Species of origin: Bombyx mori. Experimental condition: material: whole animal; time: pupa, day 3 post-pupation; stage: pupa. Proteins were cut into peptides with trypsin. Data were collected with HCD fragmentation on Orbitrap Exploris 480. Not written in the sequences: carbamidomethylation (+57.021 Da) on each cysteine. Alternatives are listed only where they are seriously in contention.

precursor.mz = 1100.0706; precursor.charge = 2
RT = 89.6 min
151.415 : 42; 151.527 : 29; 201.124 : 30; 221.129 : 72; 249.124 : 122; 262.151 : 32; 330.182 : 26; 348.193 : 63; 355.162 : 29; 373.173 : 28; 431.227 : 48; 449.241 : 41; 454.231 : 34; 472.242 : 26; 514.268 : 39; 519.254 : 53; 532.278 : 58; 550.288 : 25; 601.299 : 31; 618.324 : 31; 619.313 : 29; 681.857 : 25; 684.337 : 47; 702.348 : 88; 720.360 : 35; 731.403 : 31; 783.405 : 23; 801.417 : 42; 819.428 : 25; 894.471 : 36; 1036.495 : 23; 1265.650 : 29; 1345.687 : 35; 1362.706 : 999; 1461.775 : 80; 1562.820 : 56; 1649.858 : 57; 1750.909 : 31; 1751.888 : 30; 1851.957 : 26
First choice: TFVTTSTVPGSQVYLVQESR, 0.99
Modified residues: none; Molecular formula: C97H155N25O33; Calculated mass: 2198.1219 Da; Precursor mass error: +2.2 ppm; Matched intensity: 82%; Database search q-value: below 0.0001
Fragment matches: 1362.706 is y12 | 249.124 is b2 | 1461.775 is y13 | 221.129 is a2 | 348.193 is b3 | 532.278 is b5-H2O | 1649.858 is y15 | 1562.820 is y14 | 519.254 is y4 | 431.227 is b4-H2O | 449.241 is b4 | 894.471 is y7 | 720.360 is b7-H2O | 1345.687 is y12-NH3 | 262.151 is y2 | 1750.909 is y16 | 601.299 is y5-NH3 | 618.324 is y5 | 731.403 is y6 | 201.124 is int. VT | 619.313 is b6-H2O | 1265.650 is y11 | 1851.957 is y17 | 330.182 is b3-H2O | 550.288 is b5 | 819.428 is b8-H2O | 681.857 is y12++